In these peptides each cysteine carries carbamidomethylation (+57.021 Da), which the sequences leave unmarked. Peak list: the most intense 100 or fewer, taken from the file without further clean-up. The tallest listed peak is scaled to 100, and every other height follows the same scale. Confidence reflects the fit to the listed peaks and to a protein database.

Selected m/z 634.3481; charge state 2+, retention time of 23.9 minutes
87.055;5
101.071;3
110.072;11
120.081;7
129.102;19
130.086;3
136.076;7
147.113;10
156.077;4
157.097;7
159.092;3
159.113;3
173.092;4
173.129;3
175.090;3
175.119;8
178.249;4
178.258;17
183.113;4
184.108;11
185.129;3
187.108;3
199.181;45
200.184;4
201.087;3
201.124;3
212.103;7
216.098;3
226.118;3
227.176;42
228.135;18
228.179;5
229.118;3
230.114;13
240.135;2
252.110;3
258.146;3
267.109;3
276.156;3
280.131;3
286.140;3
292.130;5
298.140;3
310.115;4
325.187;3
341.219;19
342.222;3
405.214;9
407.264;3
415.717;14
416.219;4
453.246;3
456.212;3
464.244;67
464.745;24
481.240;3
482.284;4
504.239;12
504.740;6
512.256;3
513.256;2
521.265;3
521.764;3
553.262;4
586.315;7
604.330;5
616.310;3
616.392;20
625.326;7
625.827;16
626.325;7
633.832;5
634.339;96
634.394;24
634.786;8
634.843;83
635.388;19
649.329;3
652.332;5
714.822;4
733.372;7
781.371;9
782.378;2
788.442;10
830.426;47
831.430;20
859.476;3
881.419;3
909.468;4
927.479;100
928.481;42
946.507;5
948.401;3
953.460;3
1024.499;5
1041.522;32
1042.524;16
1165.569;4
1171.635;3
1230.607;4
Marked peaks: 147.11 (y1 +K); 276.16 (y2 +E); 604.33 (y5 +TQV); 733.37 (y6 +E); 830.43 (y7 +P); 415.72 (y7^2); 927.48 (y8 +P); 464.24 (y8^2); 1041.52 (y9 +N); 521.27 (y9^2); 227.18 (b2 +IL); 341.22 (b3 +N); 129.10 (y1-18); 130.09 (y1-17); 258.15 (y2-18); 586.32 (y5-18); 909.47 (y8-18); 1024.50 (y9-17); 512.26 (y9-18^2); 199.18 (a2); 184.11 (int NP-28); 201.12 (int VE-28); 212.10 (int NP); 228.14 (int LN); 229.12 (int VE); 230.11 (int TQ); 325.19 (int LNP); 456.21 (int PETQ); 553.26 (int PPETQ); 652.33 (int PPETQV); 87.06 (immonium N); 101.07 (immonium Q); 200.18 (a2 13C); 228.18 (b2 13C); 342.22 (b3 13C); 416.22 (y7^2 13C); 464.75 (y8^2 13C); 521.76 (y9^2 13C); 831.43 (y7 13C); 928.48 (y8 13C); 1042.52 (y9 13C)
Rank 1: ILNPPETQVEK, 99%
Elemental formula: C56H94N14O19; Theoretical neutral mass: 1266.6820 Da; Matched intensity: 55%; Bond coverage: 7 of 10; Source protein: E3 ubiquitin-protein ligase RBBP6 (RBBP6, Q7Z6E9); Location: 1590-1600; Protein's organism: Homo sapiens; Termini: one end was not made by the enzyme

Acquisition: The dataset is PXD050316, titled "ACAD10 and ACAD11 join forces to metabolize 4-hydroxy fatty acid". The sample analysed here came from Homo sapiens. Sample conditions: material: cell lysate affinity pull-down; extract: anti-HA pull-down. Proteolytic enzyme: trypsin. The peptide ions were fragmented by HCD; the mass spectrometer was Orbitrap Fusion Lumos.